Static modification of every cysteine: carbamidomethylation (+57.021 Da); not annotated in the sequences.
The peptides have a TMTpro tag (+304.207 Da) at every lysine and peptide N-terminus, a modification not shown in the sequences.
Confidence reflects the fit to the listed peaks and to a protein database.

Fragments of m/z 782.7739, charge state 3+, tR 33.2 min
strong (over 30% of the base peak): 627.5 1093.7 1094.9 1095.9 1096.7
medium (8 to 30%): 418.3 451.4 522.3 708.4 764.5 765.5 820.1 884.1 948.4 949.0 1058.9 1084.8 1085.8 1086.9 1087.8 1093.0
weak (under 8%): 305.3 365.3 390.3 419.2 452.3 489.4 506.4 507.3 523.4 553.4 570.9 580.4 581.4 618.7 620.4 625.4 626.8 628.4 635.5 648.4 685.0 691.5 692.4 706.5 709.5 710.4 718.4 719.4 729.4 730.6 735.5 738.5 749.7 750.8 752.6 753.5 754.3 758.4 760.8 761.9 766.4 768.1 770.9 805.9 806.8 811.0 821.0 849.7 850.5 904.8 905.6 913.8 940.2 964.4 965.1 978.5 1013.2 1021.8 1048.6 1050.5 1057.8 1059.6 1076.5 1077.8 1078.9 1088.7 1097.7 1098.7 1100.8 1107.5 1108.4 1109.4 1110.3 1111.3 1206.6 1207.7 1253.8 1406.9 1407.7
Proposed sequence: NTQSNEDLKQEK [0.99]
Monoisotopic mass: 2345.3008 Da
Mass error: -0.4 ppm
Intensity explained: 36%
Bonds covered: 8 of 11
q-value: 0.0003
Protein: Golgin subfamily A member 2 (GOLGA2, Q08379)
Location: 303-314
Observed mass: 2345.300 Da
Interpreted peaks: 451.4 is y1; 452.3 is y1 M+1; 580.4 is y2; 581.4 is y2 M+1; 620.4 is a3; 627.5 is y5^2+; 648.4 is b3; 685.0 is y6^2+; 708.4 is y3; 709.5 is y3 M+1; 718.4 is b4-NH3; 719.4 is b4-NH3 M+1; 735.5 is b4; 820.1 is b9^2+; 884.1 is b10^2+; 948.4 is b11^2+; 978.5 is b6; 1093.7 is b7; 1094.9 is b7 M+1; 1206.6 is b8; 1207.7 is b8 M+1

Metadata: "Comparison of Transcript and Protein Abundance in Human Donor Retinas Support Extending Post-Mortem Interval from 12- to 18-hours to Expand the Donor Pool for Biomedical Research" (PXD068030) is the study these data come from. The origin of the sample is Homo sapiens. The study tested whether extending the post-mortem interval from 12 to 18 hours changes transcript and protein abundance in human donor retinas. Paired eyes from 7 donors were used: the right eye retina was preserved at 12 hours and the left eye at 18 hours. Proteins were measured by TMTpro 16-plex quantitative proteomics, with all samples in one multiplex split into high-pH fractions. Recorded for this sample: material: retina (macular punch inferior to fovea); mixed in multiplex: post-mortem interval 12 h and 18 h, 7 donors; fraction: high pH fraction 26% acetonitrile. Digestion of the proteins employed trypsin. Instrument used: Orbitrap Eclipse. Fragmentation used: CID. Expect fragment mass errors of up to 0.5 m/z.